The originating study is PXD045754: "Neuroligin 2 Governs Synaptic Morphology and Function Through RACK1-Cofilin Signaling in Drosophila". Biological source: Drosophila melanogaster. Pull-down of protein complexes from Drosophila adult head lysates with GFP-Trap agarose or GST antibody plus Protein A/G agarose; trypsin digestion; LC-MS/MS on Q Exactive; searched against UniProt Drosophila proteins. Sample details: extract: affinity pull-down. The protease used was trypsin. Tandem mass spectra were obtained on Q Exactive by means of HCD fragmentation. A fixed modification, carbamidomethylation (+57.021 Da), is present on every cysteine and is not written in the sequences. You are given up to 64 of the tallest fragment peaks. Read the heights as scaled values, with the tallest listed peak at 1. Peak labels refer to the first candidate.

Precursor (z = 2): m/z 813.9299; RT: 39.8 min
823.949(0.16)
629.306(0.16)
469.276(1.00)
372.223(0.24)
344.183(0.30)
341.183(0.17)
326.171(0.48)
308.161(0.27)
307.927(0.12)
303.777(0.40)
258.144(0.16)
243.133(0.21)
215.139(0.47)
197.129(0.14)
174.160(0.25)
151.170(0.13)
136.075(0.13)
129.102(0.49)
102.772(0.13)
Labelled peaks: 129.10 -> y1-H2O | 215.14 -> a2 | 243.13 -> b2 | 258.14 -> y2-NH3 | 326.17 -> b3-H2O | 344.18 -> b3 | 372.22 -> y3 | 469.28 -> y4 | 629.31 -> y5
Possible identities:
  ELTLVSQQVCPPQK 90%
Molecular formula: C70H119N19O23S | Monoisotopic mass: 1625.8447 Da | Mass error: +0.3 ppm | Bond coverage: 5 of 13 | Residues the ladder does not order: E1-L2, L4-V9, P12-K14